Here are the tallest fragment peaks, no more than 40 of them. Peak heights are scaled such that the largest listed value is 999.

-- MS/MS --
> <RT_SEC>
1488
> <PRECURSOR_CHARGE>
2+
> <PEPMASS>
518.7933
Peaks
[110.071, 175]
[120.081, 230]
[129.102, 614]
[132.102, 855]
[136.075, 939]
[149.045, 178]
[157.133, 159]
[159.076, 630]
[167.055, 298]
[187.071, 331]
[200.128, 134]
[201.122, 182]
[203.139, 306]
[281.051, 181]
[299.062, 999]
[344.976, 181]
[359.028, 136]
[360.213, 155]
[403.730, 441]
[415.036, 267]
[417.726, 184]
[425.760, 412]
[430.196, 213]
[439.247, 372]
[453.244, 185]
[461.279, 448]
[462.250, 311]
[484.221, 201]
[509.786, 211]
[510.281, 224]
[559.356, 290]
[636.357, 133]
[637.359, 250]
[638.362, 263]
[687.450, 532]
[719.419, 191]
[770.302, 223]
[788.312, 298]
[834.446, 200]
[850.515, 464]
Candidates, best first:
1. DAYKRTVAL (0.99)
Mass error: +0.7 ppm
Matched intensity: 49%
Backbone bonds with an ion: 6 of 8
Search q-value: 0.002
From protein: Mitochondrial inner membrane m-AAA protease component AFG3L2 (AFG3L2, Q9Y4W6)
Organism: Homo sapiens
Neutral mass: 1035.572 Da
Marked peaks:
132.10 → y_1+
136.08 → immonium Y
159.08 → a_2+
187.07 → b_2+
201.12 → internal-TV
203.14 → y_2+
417.73 → b_7++
425.76 → y_7++
453.24 → b_8++
461.28 → y_8++
509.79 → p-H2O++
510.28 → p-NH3++
559.36 → y_5+
687.45 → y_6+
834.45 → b_7+
850.52 → y_7+

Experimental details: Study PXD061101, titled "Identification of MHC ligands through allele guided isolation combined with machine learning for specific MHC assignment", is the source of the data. Source organism: Homo sapiens. Sample conditions: strain: LP-1; material: cell line MHC class I immunopeptides; extract: 50% acetonitrile C18 elution. Digestion enzyme: none used. Instrument = Q Exactive; fragmentation = HCD.